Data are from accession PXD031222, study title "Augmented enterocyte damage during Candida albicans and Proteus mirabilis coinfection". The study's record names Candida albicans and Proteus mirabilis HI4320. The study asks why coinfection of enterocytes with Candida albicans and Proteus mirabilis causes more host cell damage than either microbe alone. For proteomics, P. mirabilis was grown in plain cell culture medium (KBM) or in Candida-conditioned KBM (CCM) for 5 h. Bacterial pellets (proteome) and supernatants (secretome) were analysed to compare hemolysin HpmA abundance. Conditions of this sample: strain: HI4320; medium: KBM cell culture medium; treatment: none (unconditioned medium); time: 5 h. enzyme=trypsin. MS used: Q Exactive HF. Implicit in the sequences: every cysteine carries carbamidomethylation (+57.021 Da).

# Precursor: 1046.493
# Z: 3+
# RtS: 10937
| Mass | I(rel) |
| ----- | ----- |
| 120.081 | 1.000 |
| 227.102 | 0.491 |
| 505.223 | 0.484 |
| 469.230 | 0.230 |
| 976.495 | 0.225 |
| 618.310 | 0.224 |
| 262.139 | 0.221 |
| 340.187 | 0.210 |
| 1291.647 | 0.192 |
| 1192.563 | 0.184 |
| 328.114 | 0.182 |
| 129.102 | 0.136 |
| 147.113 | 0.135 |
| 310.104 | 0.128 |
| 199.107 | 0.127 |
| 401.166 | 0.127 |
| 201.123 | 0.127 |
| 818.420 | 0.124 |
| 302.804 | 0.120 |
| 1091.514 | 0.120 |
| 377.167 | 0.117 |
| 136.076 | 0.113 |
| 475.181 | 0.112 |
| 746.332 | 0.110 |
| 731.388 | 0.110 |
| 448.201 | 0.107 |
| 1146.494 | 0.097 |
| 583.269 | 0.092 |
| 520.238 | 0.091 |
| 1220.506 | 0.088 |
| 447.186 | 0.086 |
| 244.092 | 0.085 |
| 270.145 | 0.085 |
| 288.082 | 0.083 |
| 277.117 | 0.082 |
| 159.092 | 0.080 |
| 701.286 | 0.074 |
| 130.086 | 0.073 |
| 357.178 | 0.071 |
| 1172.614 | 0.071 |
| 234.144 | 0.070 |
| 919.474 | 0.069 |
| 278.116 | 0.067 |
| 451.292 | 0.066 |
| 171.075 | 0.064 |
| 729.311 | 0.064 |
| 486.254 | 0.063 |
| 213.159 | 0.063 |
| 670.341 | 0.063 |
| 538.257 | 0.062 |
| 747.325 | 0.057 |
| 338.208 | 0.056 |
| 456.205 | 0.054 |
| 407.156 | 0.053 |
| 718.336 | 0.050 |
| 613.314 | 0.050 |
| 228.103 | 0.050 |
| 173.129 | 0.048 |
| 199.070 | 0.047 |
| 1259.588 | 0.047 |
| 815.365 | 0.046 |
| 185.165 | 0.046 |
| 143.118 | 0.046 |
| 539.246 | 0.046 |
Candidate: (-17.03)-QSEFPELENYIGDDIIVTDGTSLLGADDK, 99%
Matched intensity: 82%; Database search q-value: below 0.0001; From protein: Peptidase T (pepT, B4EU85); Position in protein: 115-143; Protein's organism: Proteus mirabilis; Precursor neutral mass: 3136.457 Da; Order not shown by the fragments: Q1-S2, P5-E6, L7-Y10, I11-I16
Peak labels:
120.081,imm(F)
129.102,y1-H2O
130.086,y1-NH3
136.076,imm(Y)
147.113,y1
171.075,a2
173.129,internal VT-CO
185.165,internal IV-CO
199.070,b2
199.107,internal PE-CO
201.123,internal VT
213.159,internal IV
227.102,internal PE
244.092,internal EN
262.139,y2
277.117,internal EF
288.082,internal GDD
310.104,b3-H2O
328.114,b3
340.187,internal PEL
357.178,internal LEN
377.167,y3
401.166,internal IGDD
407.156,internal ENY
447.186,a4
448.201,y4
469.230,internal PELE
475.181,b4
505.223,y5
520.238,internal LENY
583.269,internal PELEN
618.310,y6
701.286,b6
731.388,y7
746.332,internal PELENY
818.420,y8
919.474,y9
976.495,y10
1091.514,y11
1192.563,y12
1220.506,b10
1291.647,y13